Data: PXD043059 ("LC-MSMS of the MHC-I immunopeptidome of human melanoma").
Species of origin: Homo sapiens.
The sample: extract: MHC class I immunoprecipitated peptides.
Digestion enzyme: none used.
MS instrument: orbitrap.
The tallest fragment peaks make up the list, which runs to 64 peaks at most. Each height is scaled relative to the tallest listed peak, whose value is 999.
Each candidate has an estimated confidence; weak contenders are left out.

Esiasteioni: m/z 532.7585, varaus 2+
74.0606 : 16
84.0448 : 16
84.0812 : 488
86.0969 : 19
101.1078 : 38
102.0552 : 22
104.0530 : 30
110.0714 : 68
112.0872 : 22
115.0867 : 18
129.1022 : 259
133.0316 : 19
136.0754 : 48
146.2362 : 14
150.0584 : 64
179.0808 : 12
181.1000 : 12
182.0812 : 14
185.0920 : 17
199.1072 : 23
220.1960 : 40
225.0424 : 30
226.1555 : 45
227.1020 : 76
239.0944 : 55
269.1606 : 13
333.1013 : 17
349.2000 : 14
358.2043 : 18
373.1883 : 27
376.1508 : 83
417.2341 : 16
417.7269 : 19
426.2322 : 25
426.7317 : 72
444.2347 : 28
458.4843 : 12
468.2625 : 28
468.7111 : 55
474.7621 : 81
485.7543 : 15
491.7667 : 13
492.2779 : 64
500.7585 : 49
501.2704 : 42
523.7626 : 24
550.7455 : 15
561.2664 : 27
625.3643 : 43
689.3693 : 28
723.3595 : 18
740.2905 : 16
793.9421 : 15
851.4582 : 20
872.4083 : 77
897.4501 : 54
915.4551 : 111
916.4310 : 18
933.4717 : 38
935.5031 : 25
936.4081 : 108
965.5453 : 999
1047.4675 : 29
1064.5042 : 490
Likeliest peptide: KPM[Oxidation]KTSPEM (95%)
Modified residues: oxidation on M3
Formula: C44H77N11O15S2
Calculated mass: 1063.5042 Da
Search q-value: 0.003
Species: Homo sapiens
Observed mass: 1063.502 Da
Fragment ions: 74.0606 is Imm-T, 84.0448 is Imm-E-H2O, 84.0812 is Imm-K-NH3, 101.1078 is a1, 102.0552 is Imm-E, 104.0530 is Imm-M, 150.0584 is y1, 226.1555 is b2, 373.1883 is b3, 376.1508 is y3, 468.7111 is y8^2, 500.7585 is p-CH4SO^2, 523.7626 is p-H2O^2, 625.3643 is b6-CH4SO, 689.3693 is b6, 851.4582 is b8-CH4SO, 897.4501 is b8-H2O, 915.4551 is b8, 936.4081 is y8, 1064.5042 is p